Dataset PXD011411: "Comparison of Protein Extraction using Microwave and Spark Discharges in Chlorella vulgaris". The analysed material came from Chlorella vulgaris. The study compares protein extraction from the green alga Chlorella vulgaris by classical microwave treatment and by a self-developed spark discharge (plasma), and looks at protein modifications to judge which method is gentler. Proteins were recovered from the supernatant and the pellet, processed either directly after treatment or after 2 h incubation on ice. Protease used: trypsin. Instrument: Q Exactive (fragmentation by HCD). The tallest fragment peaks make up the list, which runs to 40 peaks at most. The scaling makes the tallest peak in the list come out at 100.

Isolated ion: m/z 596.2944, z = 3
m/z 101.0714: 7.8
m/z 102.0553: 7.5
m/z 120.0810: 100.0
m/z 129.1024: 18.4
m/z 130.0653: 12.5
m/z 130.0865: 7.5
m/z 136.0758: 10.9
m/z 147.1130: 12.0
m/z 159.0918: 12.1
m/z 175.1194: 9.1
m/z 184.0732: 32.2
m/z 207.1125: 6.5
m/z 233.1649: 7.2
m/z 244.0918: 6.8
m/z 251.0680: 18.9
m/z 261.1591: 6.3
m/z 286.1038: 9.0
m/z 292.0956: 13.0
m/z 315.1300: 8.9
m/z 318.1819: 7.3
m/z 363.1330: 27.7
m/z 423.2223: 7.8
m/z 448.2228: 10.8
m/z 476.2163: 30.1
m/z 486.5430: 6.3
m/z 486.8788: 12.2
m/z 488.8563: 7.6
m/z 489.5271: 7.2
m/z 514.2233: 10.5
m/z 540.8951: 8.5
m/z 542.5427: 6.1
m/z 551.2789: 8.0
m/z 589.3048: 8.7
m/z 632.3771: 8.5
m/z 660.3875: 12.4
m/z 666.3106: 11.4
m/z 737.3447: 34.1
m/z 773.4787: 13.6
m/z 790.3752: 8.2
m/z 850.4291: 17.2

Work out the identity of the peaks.
ion	m/z
y1 +K	147.1130
y3 +FE	423.2223
y4 +Q	551.2789
y5 +D	666.3106
y6 +A	737.3447
y7 +I	850.4291
b2 +(cam)-SM(ox)	292.0956
b3 +A	363.1330
b4 +I	476.2163
b5 +L	589.3048
b7 +NS	790.3752
y1-H2O	129.1024
y1-NH3	130.0865
a4	448.2228
internal FI-CO	233.1649
internal DQ	244.0918
internal FI	261.1591
internal ADQ	315.1300
imm(Q)	101.0714
imm(E)	102.0553
imm(F)	120.0810

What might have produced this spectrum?
* (cam)-SM(ox)AILNSFIADQFEK, very likely, 90%

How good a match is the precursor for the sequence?
The calculated m/z equals 596.2942; accordingly, the error equals +0.4 ppm.